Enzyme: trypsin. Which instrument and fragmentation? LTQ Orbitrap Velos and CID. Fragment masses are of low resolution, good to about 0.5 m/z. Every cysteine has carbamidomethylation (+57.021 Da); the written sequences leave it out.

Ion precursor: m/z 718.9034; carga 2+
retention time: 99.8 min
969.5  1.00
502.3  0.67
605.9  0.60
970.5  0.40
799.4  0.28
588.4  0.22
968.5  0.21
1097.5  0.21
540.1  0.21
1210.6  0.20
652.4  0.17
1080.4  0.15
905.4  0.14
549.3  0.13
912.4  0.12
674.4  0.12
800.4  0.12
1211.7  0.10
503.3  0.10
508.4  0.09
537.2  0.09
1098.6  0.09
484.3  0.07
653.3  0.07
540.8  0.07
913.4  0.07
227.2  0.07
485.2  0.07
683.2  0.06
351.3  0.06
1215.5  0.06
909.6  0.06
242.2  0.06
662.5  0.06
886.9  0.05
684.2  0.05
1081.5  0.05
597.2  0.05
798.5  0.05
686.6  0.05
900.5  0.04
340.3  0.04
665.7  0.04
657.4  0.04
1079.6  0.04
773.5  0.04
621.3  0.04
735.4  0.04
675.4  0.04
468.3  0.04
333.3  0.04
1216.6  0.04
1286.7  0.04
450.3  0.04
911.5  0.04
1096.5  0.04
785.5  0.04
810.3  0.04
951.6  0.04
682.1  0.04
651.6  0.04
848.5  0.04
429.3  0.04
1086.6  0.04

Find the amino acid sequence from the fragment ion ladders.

Since the precursor at m/z 718.9034 has charge 2+, its neutral mass is 1435.792 Da.

The y series goes from the C-terminus, and its starting value is water plus a proton (19.018):
y ion 351.3: +332.3 = unidentified residues
y ion 537.2: +185.9 = perhaps W, or A + D, or E + G, or S + V (order unknown)
y ion 652.4: +115.2 = D
y ion 799.4: +147.0 = possibly F, or M(+15.99)
y ion 912.4: +113.0 = L/I
y ion 969.5: +57.1 = G
y ion 1097.5: +128.0 = K/Q
y ion 1210.6: +113.1 = L/I
MH+ exceeds the last y ion by 226.2, corresponding to perhaps E + P, or L/I + L/I (order unknown)

The b ladder begins at 1.007 (a proton) and is read from the N-terminus:
b2 227.2: +226.2 = perhaps E + P, or L/I + L/I (order unknown)
b3 340.3: +113.1 = L/I
b4 468.3: +128.0 = K/Q
b ion 785.5: +317.2 = perhaps M + W (order unknown)
b ion 900.5: +115.0 = D
b ion 1086.6: +186.1 = perhaps W, or A + D, or E + G, or S + V (order unknown)
b ion 1215.5: +128.9 = E
b ion 1286.7: +71.2 = A
From the last b ion to the whole peptide (MH+ - H2O): 132.1 = unidentified residues

So far the sequence reads <gap 226.2>L(K/Q)GL<gap 147.0>D<gap 186.1>EA<gap 132.1>, with masses in place of the unread parts. Each L may be isoleucine.

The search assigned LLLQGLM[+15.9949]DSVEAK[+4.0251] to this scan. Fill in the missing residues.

The gap of 226.2 is LL, calculated 226.168.
The gap of 147.0 is M[+15.9949], calculated 147.035.
The gap of 186.1 is SV, calculated 186.100.
The gap of 132.1 is K[+4.0251], calculated 132.120.
Whole peptide: calculated 1435.789 Da, measured 1435.792.

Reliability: near certain
Fragment assignments:
m/z 227.2: b2
m/z 340.3: b3
m/z 351.3: y3
m/z 468.3: b4
m/z 508.4: b5-17
m/z 537.2: y5
m/z 549.3: y10^2
m/z 605.9: y11^2
m/z 621.3: b6-17
m/z 652.4: y6
m/z 653.3: y6+i
m/z 662.5: y12^2
m/z 785.5: b7
m/z 799.4: y7
m/z 800.4: y7+i
m/z 900.5: b8
m/z 912.4: y8
m/z 913.4: y8+i
m/z 951.6: y9-18
m/z 969.5: y9
m/z 970.5: y9+i
m/z 1079.6: y10-18
m/z 1080.4: y10-17
m/z 1081.5: y10-17+i
m/z 1086.6: b10
m/z 1097.5: y10
m/z 1098.6: y10+i
m/z 1210.6: y11
m/z 1211.7: y11+i
m/z 1215.5: b11
m/z 1216.6: b11+i
m/z 1286.7: b12